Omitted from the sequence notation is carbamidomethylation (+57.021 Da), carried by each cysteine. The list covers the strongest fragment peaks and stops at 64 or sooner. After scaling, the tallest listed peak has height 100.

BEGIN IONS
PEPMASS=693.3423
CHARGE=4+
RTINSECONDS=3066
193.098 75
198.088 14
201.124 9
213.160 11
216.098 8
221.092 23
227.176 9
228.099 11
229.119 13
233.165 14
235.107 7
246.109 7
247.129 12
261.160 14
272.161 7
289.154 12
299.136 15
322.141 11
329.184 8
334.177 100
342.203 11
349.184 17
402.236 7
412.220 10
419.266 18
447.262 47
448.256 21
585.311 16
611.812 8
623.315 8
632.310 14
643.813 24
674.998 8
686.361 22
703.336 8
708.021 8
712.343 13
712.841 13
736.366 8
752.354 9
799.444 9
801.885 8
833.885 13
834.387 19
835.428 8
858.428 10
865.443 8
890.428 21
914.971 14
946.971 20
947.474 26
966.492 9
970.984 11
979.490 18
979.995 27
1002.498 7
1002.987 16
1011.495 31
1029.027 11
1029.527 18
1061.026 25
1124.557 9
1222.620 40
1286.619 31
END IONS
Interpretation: GYTGSALVELLNEHPNM[Oxidation]ELTHVSSR - confident
Modified residues: oxidation on M17 | Chemical formula: C118H188N34O41S | Share of listed intensity explained: 64% | Cleavages seen: 14 of 24 | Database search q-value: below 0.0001 | Source protein: Semialdehyde dehydrogenase NAD-binding domain-containing protein (FUG_LOCUS89257, A0A2H3H9Z3) | Observed mass: 2769.340 Da
Peak assignments: 193.098 -> a2, 198.088 -> int GSA-H2O, 216.098 -> int GSA, 221.092 -> b2, 228.099 -> int TGS-H2O, 246.109 -> int TGS, 272.161 -> int SAL, 322.141 -> b3, 329.184 -> int GSAL, 342.203 -> int LVE, 349.184 -> y3, 448.256 -> y4, 585.311 -> y5, 611.812 -> y11-CH4SO²⁺, 632.310 -> b7-H2O, 643.813 -> y11²⁺, 686.361 -> y6, 703.336 -> y12-H2O²⁺, 712.343 -> y12²⁺, 712.841 -> y12²⁺ isotope, 799.444 -> y7, 801.885 -> y14-CH4SO²⁺, 833.885 -> y14²⁺, 834.387 -> y14²⁺ isotope, 858.428 -> y15-CH4SO²⁺, 890.428 -> y15²⁺, 914.971 -> y16-CH4SO²⁺, 946.971 -> y16²⁺, 947.474 -> y16²⁺ isotope, 979.490 -> y17-CH4SO²⁺, 979.995 -> y17-CH4SO²⁺ isotope, 1002.987 -> y17-NH3²⁺, 1011.495 -> y17²⁺, 1029.027 -> y18-CH4SO²⁺, 1029.527 -> y18-CH4SO²⁺ isotope, 1061.026 -> y18²⁺, 1222.620 -> y11-CH4SO, 1286.619 -> y11

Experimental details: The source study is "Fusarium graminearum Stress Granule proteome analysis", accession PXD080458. Sample source (organism): Fusarium graminearum. Experimental condition: extract: stress granule-enriched fraction. Digestion of the proteins employed trypsin. Source instrument: Q Exactive.